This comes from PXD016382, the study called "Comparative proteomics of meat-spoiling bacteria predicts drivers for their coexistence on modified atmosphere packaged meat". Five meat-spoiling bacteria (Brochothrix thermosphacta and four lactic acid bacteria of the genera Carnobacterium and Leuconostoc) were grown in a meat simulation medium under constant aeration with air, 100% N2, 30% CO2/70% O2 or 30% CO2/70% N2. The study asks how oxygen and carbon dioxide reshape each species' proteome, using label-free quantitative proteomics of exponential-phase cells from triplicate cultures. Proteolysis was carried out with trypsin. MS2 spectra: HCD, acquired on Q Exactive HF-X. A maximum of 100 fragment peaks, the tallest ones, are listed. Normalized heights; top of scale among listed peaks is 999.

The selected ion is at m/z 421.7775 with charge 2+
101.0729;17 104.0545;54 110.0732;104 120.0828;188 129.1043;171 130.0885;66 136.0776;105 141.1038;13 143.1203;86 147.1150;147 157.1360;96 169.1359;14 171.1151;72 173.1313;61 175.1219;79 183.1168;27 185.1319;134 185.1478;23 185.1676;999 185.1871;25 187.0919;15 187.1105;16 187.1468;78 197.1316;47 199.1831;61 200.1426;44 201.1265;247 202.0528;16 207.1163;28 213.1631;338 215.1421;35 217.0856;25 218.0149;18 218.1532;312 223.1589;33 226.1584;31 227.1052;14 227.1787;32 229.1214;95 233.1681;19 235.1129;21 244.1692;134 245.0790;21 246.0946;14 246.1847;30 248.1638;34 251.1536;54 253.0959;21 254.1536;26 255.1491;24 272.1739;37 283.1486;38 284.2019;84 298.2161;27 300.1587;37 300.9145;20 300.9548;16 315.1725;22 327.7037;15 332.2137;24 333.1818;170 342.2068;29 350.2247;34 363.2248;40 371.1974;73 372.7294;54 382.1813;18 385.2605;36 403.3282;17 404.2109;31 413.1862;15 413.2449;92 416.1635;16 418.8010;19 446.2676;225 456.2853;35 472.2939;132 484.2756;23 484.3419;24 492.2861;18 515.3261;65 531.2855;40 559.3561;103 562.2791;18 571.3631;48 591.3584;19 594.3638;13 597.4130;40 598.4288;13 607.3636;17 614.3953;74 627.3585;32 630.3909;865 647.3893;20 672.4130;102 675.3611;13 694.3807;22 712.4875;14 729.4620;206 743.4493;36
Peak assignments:
* 147.1150 = y1
* 218.1532 = y2
* 333.1818 = y3
* 446.2676 = y4
* 559.3561 = y5
* 630.3909 = y6
* 729.4620 = y7
* 213.1631 = b2
* 284.2019 = b3
* 129.1043 = y1-H2O
* 130.0885 = y1-NH3
* 200.1426 = y2-H2O
* 201.1265 = y2-NH3
* 315.1725 = y3-H2O
* 185.1676 = a2
* 143.1203 = internal VA-CO
* 157.1360 = internal AI-CO
* 171.1151 = internal VA
* 185.1319 = internal AI
* 199.1831 = internal IL-CO
* 227.1787 = internal IL
* 229.1214 = internal LD
* 298.2161 = internal AIL
* 300.1587 = internal LDA
* 342.2068 = internal ILD
* 413.2449 = internal AILD
Suggested sequence: IVAILDAK
Confidence: very strong
Next best: nothing close
Calculated mass: 841.5273 Da
Mass error: +15.6 ppm
Explained intensity: 63%
Bond coverage: 7 of 7
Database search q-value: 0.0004
Precursor neutral mass: 841.540 Da